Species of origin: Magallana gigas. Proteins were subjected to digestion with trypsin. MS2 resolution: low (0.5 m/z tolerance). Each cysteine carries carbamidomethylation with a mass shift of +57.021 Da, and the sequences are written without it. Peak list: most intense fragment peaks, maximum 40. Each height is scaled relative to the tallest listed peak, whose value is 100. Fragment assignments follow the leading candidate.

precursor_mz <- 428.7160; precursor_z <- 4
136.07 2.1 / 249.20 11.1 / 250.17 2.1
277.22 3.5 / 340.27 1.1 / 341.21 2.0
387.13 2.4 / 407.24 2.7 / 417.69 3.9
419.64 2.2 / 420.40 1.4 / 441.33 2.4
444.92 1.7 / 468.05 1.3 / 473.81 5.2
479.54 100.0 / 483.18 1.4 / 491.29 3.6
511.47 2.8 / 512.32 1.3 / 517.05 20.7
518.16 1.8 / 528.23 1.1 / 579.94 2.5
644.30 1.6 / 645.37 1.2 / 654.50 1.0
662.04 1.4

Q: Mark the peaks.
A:
511.47: y8++
579.94: y9++
387.13: y9+++
441.33: y10+++
479.54: y11+++
517.05: y12+++
277.22: b2+
249.20: a2+ or y6+++

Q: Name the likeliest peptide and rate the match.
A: YINYHYLTKPEDR
How sure: 99%

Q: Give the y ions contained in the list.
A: y8, y9, y10, y11 and y12.

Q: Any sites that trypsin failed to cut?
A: None present.

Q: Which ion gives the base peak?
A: m/z 479.54, ion y11+++, the last 11 residues (NYHYLTKPEDR), charge 3+.

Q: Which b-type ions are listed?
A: b2.